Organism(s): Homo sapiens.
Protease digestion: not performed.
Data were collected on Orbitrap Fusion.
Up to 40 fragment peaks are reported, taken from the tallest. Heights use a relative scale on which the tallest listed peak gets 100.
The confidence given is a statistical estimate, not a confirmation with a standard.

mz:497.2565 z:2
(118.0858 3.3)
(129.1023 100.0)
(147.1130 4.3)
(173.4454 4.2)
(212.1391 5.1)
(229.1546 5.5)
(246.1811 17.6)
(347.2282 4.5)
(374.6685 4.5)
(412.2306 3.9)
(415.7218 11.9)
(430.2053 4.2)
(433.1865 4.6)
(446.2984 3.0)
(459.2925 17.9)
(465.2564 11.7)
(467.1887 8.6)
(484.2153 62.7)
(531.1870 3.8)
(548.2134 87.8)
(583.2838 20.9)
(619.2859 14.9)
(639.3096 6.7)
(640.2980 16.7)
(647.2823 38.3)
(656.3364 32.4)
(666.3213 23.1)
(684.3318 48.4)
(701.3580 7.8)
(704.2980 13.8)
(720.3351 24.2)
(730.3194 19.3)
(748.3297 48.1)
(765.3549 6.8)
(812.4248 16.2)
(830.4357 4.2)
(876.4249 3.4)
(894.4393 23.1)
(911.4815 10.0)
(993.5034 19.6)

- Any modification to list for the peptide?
  Yes. Mods: oxidation on M3.

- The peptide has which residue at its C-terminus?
  V, valine.

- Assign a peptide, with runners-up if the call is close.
  REM[Oxidation]DVTKV (99%)

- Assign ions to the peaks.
  118.0858 y1 | 229.1546 y2-NH3 | 246.1811 y2 | 347.2282 y3 | 374.6685 b6++ | 430.2053 b7-NH3++ | 433.1865 b3 | 446.2984 y4 | 465.2564 p-CH4SO++ | 484.2153 b4-CH4SO | 531.1870 b4-NH3 | 548.2134 b4 | 583.2838 b5-CH4SO | 619.2859 a5 | 647.2823 b5 | 684.3318 b6-CH4SO | 720.3351 a6 | 730.3194 b6-H2O | 748.3297 b6 | 812.4248 b7-CH4SO | 876.4249 b7 | 993.5034 p